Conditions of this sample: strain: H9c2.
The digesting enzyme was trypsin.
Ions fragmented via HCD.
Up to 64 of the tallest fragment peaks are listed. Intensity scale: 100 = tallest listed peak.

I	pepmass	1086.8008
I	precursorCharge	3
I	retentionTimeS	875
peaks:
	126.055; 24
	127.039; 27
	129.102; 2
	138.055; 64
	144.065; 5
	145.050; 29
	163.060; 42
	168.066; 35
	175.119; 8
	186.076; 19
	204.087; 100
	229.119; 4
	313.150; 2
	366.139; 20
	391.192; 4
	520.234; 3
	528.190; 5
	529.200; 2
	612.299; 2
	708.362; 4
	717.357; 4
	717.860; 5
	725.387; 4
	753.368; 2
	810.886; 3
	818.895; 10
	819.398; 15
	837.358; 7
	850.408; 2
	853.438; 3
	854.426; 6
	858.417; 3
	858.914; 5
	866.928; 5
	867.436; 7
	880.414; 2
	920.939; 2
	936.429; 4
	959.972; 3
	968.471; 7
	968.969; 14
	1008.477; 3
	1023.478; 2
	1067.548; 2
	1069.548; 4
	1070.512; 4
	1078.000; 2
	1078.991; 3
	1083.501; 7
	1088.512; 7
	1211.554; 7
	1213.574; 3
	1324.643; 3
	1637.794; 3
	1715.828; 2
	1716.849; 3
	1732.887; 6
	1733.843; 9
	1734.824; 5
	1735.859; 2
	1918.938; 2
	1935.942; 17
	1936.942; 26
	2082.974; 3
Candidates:
#1 LDAPTNLQFVNETDR plus an N-glycan near 1525 Da; its composition is open, taking the precursor as the M+1 isotope peak (90%)
Measured neutral mass: 3257.381 Da
Annotated peaks:
138.055: HexNAc fragment oxonium
144.065: HexNAc fragment oxonium
168.066: HexNAc-2H2O oxonium
175.119: y1
186.076: HexNAc-H2O oxonium
204.087: HexNAc oxonium
229.119: b2
313.150: int(PTN)
366.139: HexHexNAc oxonium
391.192: y3
520.234: y4
528.190: Hex2HexNAc oxonium
612.299: b6
708.362: b7-NH3
717.357: y12++
717.860: y12++ isotope
725.387: b7
853.438: b8
866.928: Y0++
867.436: Y0++ isotope
880.414: y7
968.471: Y1++
968.969: Y1++ isotope
1008.477: y8
1324.643: b12-H2O
1935.942: Y1
1936.942: Y1 isotope